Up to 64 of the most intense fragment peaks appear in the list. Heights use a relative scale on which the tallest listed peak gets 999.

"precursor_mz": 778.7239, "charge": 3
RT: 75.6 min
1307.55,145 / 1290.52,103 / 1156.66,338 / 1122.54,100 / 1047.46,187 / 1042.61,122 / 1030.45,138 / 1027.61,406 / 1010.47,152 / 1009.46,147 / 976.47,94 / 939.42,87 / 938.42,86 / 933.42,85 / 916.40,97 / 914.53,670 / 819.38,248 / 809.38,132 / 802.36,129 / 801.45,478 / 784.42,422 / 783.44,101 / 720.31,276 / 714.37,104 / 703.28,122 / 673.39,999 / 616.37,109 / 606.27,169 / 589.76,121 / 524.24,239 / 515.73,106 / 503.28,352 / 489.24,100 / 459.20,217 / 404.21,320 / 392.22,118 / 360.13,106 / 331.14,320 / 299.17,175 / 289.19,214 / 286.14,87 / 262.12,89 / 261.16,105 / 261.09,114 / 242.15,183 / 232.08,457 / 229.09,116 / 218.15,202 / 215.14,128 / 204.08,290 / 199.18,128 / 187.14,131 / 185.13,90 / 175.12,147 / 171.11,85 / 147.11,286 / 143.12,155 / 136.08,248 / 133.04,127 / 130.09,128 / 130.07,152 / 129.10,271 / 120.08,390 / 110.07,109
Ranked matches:
  C[+57.0215]AVGAFNVNNMEIIQGIVDAAK (very high)
Chemical formula: C100H164N28O32S2
Theoretical neutral mass: 2333.1508 Da
Precursor error: -0.4 ppm
Intensity explained: 77%
Bond coverage: 19 of 21
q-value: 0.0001
From protein: Class II fructose-1,6-bisphosphate aldolase (fba, A0A857DMQ4)
Protein positions: 17-38
Taxon: Dehalobacter restrictus
Neutral mass: 2333.150 Da
Residues whose order the peaks leave open: C1-A2, G4-A5
Assigned peaks:
  120.08 immonium F
  129.10 y1-H2O
  130.09 y1-NH3
  133.04 a1
  143.12 int(AV-CO)
  147.11 y1
  171.11 int(AV)
  204.08 a2
  218.15 y2
  229.09 int(NN)
  232.08 b2
  242.15 int(IQ)
  261.09 int(ME)
  262.12 int(FN)
  286.14 int(VDA)
  289.19 y3
  299.17 int(IQG)
  331.14 b3
  360.13 int(NNM)
  392.22 y8-H2O 2+
  404.21 y4
  459.20 b5
  503.28 y5
  606.27 b6
  616.37 y6
  673.39 y7
  703.28 b7-NH3
  720.31 b7
  783.44 y8-H2O
  784.42 y8-NH3
  801.45 y8
  802.36 b8-NH3
  819.38 b8
  914.53 y9
  916.40 b9-NH3
  933.42 b9
  1027.61 y10
  1047.46 b10
  1156.66 y11
  1290.52 b12-NH3
  1307.55 b12

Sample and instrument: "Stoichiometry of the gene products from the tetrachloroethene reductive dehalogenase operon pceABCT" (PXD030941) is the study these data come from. Derived from Dehalobacter restrictus. Cleaved with trypsin. Fragment spectra were generated by HCD and measured on Orbitrap Exploris 480.